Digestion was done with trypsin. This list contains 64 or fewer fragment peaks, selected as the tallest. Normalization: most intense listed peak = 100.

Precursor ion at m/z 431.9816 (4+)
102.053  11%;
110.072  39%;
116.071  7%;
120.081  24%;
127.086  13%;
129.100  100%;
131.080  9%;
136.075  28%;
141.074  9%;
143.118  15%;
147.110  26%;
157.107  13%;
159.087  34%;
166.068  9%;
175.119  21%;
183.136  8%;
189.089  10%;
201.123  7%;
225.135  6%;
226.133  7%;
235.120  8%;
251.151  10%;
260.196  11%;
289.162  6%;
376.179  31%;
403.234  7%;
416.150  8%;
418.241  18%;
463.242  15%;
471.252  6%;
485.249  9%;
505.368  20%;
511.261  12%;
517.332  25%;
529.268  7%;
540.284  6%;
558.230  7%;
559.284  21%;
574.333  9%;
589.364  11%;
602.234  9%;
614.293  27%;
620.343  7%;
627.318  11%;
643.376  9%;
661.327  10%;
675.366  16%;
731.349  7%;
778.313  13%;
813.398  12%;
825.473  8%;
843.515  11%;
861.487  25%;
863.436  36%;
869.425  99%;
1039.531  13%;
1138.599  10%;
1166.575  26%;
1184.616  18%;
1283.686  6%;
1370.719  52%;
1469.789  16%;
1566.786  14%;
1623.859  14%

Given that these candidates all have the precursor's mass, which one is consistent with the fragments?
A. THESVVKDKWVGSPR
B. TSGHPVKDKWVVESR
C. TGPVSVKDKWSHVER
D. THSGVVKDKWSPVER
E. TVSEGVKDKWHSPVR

(C)

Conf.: 0.99
Matched peaks: {"immonium E": 102.053, "immonium H": 110.072, "a2": 131.080, "y1-H2O": 157.107, "y1": 175.119, "y3": 403.234, "y7^2": 471.252, "y4": 540.284, "y5": 627.318, "y6": 813.398, "y9": 1184.616, "y10": 1283.686, "y11": 1370.719, "y12": 1469.789, "y14": 1623.859}